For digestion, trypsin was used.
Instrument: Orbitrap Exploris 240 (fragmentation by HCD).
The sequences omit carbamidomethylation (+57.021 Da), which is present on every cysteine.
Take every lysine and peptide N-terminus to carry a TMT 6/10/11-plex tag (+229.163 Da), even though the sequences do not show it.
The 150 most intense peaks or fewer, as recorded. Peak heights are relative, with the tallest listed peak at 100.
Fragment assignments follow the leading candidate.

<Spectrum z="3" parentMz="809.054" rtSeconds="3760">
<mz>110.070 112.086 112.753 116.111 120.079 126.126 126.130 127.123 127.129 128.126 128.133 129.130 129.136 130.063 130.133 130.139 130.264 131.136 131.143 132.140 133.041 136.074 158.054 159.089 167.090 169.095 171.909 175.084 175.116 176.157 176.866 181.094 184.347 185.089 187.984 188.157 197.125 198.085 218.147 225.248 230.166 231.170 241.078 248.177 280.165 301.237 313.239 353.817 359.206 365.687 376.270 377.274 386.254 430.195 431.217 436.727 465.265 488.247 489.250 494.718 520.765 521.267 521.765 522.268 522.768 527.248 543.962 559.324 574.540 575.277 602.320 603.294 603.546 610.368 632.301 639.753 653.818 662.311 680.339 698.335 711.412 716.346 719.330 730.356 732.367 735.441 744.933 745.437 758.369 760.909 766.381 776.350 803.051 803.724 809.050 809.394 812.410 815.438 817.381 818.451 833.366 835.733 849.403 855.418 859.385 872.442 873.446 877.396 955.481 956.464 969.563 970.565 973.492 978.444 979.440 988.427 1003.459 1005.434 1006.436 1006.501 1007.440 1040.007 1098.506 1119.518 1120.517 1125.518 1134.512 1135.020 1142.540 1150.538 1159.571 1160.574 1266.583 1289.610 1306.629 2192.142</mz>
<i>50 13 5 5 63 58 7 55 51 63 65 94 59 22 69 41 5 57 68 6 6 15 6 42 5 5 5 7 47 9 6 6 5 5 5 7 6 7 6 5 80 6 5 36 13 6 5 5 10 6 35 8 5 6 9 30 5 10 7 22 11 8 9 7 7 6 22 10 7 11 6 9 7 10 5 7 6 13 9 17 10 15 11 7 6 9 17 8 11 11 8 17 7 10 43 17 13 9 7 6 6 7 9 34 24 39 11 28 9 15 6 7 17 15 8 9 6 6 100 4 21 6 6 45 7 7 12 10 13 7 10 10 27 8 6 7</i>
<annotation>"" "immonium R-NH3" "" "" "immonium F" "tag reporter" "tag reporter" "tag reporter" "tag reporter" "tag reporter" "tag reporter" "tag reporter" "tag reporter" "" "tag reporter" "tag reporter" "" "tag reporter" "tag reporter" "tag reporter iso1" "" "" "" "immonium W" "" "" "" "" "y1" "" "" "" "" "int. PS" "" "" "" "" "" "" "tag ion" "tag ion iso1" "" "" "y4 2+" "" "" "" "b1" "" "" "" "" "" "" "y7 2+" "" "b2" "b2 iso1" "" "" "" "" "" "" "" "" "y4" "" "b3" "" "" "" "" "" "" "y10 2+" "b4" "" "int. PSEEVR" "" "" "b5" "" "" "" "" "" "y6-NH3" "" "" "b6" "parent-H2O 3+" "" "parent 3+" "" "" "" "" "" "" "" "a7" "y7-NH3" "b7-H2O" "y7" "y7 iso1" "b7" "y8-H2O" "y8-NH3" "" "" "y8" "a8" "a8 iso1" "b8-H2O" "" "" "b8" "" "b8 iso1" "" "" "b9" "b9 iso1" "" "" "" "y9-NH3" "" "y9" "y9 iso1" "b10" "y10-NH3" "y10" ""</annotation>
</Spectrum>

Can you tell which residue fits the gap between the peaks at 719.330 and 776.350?
Spacing 57.020 -> glycine (G), residue mass 57.021.

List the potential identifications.
EESSGGTELFWTPSEEVRR
Confidence in the match: 99%

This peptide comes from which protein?
Oxysterol-binding protein-related protein 5 (Osbpl5, Q9ER64), residues 610 to 628 (shared; other genes: 1).

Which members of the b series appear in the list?
b1, b2, b3, b4, b5, b6, b7, b8, b9 and b10.

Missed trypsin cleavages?
missed=1; after R18.

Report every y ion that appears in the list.
y1, y4, y7, y8, y9 and y10.